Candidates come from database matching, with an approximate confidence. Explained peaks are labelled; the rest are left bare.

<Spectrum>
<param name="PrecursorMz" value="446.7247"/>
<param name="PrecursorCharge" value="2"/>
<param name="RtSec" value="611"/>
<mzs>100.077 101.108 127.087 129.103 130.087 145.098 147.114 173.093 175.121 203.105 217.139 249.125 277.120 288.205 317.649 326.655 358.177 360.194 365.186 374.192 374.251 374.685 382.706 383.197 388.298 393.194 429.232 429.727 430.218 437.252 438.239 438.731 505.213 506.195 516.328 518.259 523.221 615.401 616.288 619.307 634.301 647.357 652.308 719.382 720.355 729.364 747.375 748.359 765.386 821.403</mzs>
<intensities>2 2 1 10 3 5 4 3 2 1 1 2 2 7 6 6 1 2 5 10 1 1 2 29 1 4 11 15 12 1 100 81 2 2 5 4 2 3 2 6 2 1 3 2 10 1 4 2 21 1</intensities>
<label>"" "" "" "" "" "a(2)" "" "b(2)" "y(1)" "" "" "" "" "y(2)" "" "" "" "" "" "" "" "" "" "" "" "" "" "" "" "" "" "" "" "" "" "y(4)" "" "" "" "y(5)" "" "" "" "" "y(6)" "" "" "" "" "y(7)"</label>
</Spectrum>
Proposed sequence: ATTTDDLR
Probability: 90%
Matched intensity: 9% | Bond coverage: 6 of 7 | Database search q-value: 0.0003 | From protein: Glyceraldehyde-3-phosphate dehydrogenase (gap, A0A4P6HN12)

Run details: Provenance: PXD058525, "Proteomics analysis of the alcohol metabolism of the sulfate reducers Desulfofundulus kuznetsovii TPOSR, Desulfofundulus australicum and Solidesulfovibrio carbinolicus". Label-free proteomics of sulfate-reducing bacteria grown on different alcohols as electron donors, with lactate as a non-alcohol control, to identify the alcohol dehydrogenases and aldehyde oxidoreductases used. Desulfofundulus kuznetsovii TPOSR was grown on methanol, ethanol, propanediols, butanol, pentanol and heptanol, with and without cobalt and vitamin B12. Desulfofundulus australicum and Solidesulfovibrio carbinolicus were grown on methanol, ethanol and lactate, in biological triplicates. Sample conditions: material: cells; genotype: wild type; treatment: electron donor: methanol; dose: 20 mM; medium: sulfate basal medium with cobalt and vitamin B12; time: mid-exponential phase. The digest was prepared with trypsin. Setup: Orbitrap Exploris 480, HCD.